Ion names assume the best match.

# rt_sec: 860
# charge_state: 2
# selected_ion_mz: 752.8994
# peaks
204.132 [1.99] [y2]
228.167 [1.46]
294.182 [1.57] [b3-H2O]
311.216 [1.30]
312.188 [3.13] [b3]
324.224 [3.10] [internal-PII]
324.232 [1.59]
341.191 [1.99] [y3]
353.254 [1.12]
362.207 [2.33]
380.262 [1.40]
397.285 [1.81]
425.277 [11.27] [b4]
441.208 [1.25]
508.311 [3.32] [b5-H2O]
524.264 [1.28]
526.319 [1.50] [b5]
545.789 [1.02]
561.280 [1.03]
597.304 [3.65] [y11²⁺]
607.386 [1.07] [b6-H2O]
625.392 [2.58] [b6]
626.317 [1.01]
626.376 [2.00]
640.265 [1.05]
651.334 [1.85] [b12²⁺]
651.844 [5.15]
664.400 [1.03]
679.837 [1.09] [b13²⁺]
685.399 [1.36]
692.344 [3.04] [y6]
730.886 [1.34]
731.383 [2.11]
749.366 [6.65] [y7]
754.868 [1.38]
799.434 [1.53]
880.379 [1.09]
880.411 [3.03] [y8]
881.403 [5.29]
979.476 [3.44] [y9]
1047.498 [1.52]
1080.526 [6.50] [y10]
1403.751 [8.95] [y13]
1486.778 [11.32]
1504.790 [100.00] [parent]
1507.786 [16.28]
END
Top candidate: TPIITVMGHVDHGK - 99%
Modified residues: none; Calculated mass: 1503.7868 Da; Precursor mass error: -1.7 ppm; Intensity explained: 71%; Backbone bonds with an ion: 10 of 13; From protein: Translation initiation factor IF-2 (infB, B2UQQ3); Location: 185-198; Organism: Akkermansia muciniphila; Measured neutral mass: 1503.784 Da; Order not fixed by the main ion series: P2-I3, H9-D11

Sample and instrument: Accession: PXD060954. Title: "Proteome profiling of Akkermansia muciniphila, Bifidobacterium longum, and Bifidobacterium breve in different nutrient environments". The sample originates from Akkermansia muciniphila ATCC BAA-835. Experimental condition: strain: ATCC BAA-835; treatment: monoculture; medium: BHI base medium; material: cell pellet; time: 24 h. Digestion of the proteins employed trypsin. Spectra were acquired on timsTOF Pro.